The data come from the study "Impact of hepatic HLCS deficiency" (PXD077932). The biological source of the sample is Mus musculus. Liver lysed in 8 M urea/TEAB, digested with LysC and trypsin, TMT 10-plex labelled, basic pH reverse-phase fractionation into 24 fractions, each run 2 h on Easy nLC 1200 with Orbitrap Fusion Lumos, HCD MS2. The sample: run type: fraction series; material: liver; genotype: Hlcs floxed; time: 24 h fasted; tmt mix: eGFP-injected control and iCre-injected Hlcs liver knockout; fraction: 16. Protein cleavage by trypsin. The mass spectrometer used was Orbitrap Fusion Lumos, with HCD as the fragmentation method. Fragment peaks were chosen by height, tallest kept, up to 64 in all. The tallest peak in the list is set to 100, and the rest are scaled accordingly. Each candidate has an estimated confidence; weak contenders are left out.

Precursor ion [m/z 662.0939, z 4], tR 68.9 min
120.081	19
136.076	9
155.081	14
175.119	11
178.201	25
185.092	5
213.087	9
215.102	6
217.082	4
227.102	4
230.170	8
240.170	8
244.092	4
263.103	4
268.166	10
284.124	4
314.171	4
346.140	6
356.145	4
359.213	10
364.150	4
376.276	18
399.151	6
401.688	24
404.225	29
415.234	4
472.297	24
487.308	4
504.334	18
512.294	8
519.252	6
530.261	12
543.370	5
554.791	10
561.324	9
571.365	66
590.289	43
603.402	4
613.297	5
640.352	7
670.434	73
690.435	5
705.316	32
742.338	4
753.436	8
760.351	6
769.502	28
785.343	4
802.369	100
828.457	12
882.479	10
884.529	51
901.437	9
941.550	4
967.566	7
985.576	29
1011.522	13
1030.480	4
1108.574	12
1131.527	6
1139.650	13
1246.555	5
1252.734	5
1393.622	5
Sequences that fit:
1. (+229.16)-ELVVVDTPGIFDTEVPDADTQR: 99%
Modified residues: a TMT 6/10/11-plex tag on the N-terminus; Formula: C113[13C]4H186N27[15N]O41; Precursor error: +1.1 ppm; Backbone bonds with an ion: 19 of 21; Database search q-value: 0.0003; Protein match: GTPase IMAP family member 4 (Gimap4, Q99JY3); Protein positions: 80-101; Protein's organism: Mus musculus
What each peak is:
* 175.12 = y1
* 404.23 = y3
* 519.25 = y4
* 590.29 = y5
* 705.32 = y6
* 802.37 = y7
* 401.69 = y7^2
* 901.44 = y8
* 1030.48 = y9
* 1131.53 = y10
* 1246.56 = y11
* 1393.62 = y12
* 359.21 = b1
* 472.30 = b2
* 571.37 = b3
* 670.43 = b4
* 769.50 = b5
* 884.53 = b6
* 985.58 = b7
* 1139.65 = b9
* 1252.73 = b10
* 785.34 = y7-NH3
* 967.57 = b7-H2O
* 543.37 = a3
* 155.08 = internal PG
* 185.09 = internal PD-CO
* 213.09 = internal PD
* 215.10 = internal VD
* 217.08 = internal DT
* 263.10 = internal FD
* 268.17 = internal PGI
* 284.12 = internal PDA
* 314.17 = internal VVD
* 346.14 = internal FDT-H2O
* 364.15 = internal FDT
* 399.15 = internal PDAD
* 415.23 = internal PGIF
* 530.26 = internal PGIFD
* 120.08 = immonium F
* 230.17 = tag ion